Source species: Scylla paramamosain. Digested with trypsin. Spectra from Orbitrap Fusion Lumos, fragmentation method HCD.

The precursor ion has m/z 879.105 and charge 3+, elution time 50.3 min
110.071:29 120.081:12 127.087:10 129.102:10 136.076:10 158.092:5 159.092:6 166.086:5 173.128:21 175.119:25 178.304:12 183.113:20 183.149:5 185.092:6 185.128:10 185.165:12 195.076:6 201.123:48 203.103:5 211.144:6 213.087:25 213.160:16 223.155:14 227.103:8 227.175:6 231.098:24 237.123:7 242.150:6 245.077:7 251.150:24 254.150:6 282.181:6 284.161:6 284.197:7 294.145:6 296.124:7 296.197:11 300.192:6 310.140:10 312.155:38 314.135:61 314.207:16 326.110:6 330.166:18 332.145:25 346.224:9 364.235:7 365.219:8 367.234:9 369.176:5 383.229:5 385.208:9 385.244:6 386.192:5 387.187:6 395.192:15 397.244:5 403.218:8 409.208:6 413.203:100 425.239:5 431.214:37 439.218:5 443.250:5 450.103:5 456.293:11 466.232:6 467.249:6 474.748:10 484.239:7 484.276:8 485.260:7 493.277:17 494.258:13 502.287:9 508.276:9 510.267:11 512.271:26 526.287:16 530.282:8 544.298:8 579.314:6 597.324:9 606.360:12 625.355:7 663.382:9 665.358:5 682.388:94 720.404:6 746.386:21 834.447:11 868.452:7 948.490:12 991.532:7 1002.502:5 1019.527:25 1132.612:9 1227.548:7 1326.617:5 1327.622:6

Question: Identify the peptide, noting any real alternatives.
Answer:
1) HLLELGGNNAIIVDEDADPEM[Oxidation]VVR | 99%

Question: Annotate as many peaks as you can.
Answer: imm(H) = 110.071 | y1-NH3 = 158.092 | y1 = 175.119 | a2 = 223.155 | b2 = 251.150 | b3-H2O = 346.224 | b3 = 364.235 | y7(2+) = 431.214 | y4-CH4SO = 456.293 | b9-NH3(2+) = 466.232 | b9(2+) = 474.748 | b4 = 493.277 | b10(2+) = 510.267 | b5 = 606.360 | b6 = 663.382 | y6-CH4SO = 682.388 | b7 = 720.404 | y6 = 746.386 | b8 = 834.447 | y8-CH4SO = 868.452 | b9 = 948.490 | a10 = 991.532 | b10-NH3 = 1002.502 | b10 = 1019.527 | b11 = 1132.612 | y11-CH4SO = 1227.548 | y12-CH4SO = 1326.617 | y12-CH4SO isotope = 1327.622

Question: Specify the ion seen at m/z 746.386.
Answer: Peak at m/z 746.386, assigned y6: the last 6 residues (PEMVVR), charge 1+.